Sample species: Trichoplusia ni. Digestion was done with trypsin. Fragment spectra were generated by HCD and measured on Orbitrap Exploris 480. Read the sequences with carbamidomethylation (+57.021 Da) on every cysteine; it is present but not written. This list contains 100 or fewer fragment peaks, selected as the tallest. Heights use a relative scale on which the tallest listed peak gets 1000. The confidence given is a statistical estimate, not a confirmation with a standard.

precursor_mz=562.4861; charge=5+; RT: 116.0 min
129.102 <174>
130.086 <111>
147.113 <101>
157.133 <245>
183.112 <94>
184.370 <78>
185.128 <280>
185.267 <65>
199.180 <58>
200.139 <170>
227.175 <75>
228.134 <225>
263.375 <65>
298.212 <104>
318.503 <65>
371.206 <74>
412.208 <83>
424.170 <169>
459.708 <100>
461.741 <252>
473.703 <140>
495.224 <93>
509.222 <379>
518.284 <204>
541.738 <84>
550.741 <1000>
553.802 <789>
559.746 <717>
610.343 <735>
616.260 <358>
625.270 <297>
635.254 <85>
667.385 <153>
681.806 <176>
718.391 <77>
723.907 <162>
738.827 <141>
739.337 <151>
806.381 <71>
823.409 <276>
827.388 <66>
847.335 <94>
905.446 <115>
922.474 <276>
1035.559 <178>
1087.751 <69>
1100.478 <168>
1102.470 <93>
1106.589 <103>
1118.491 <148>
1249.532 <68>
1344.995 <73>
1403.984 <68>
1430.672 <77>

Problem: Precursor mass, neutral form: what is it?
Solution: That works out to 2807.394 Da: (m/z − 1.00728) × 5.

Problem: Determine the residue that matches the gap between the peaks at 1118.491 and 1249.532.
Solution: Between the peaks lies a gap of 131.041, matching methionine (M), for which the residue mass is 131.040.

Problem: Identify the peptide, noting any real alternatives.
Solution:
1. TSGHDHPDVATMLNILALVYRDQNK, confident

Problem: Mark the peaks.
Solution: 147.113 y1, 823.409 y6, 412.208 y6^2, 922.474 y7, 461.741 y7^2, 1035.559 y8, 518.284 y8^2, 1106.589 y9, 553.802 y9^2, 610.343 y10^2, 723.907 y12^2, 635.254 b6, 847.335 b8, 424.170 b8^2, 473.703 b9^2, 509.222 b10^2, 1118.491 b11, 559.746 b11^2, 1249.532 b12, 625.270 b12^2, 681.806 b13^2, 738.827 b14^2, 129.102 y1-H2O, 130.086 y1-NH3, 371.206 y3-H2O, 806.381 y6-NH3, 905.446 y7-NH3, 1100.478 b11-H2O, 550.741 b11-H2O^2, 616.260 b12-H2O^2, 157.133 LA-CO internal, 185.128 LA internal, 199.180 IL-CO internal, 200.139 LN-CO internal, 227.175 IL internal, 228.134 LN internal, 298.212 ILA internal

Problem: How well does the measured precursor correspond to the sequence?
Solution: Compared with the calculated m/z (562.4878), the error amounts to -3.0 ppm.

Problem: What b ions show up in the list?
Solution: b6, b8, b9, b10, b11, b12, b13 and b14.

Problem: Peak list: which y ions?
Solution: y1, y6, y7, y8, y9, y10 and y12.

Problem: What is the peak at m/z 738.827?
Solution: m/z 738.827, ion b14^2, the first 14 residues (TSGHDHPDVATMLN), charge 2+.